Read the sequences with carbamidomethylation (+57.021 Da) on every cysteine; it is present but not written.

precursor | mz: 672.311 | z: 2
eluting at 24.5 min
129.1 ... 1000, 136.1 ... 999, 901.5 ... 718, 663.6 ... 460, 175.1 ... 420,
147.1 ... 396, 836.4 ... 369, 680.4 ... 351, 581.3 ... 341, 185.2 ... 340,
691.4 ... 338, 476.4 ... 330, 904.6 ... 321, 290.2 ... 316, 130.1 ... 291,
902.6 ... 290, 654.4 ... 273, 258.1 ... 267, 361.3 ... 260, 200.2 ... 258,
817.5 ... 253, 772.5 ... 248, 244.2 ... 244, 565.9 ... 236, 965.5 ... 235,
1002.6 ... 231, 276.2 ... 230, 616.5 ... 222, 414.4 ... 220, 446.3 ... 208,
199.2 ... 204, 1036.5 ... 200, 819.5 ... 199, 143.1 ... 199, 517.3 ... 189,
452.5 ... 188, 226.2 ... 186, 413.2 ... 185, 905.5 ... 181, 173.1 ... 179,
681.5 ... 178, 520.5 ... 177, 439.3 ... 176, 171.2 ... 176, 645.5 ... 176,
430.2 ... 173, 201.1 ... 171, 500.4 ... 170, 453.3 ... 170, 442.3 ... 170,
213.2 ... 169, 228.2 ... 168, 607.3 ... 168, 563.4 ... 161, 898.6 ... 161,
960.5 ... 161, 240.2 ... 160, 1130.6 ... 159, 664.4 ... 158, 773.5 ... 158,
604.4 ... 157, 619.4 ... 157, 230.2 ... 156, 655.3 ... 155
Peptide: GSYAEGVVGM(+15.99)TEK, 99%
Modifications: oxidation on M10 | Elemental formula: C56H90N14O22S | Calculated monoisotopic mass: 1342.6075 Da | Bond coverage: 7 of 12 | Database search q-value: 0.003 | Neutral mass: 1342.607 Da
Fragment assignments: 129.1 = y1-H2O+, 136.1 = Y immonium, 147.1 = y1+, 258.1 = y2-H2O+, 276.2 = y2+, 290.2 = b3-H2O+, 361.3 = b4-H2O+, 581.3 = y5+, 663.6 = precursor-H2O++, 680.4 = y6+, 681.5 = y6+ isotope, 819.5 = y8-NH3+, 836.4 = y8+, 965.5 = y9+, 1036.5 = y10+

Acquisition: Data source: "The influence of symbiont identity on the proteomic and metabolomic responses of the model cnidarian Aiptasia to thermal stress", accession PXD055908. Taxonomy: Exaiptasia diaphana. The sample: material: host tissue fraction (symbionts removed). Peptides were produced with trypsin as the protease. How were the spectra acquired? On Orbitrap Fusion Lumos, using HCD. Fragment m/z values are accurate only to about 0.5.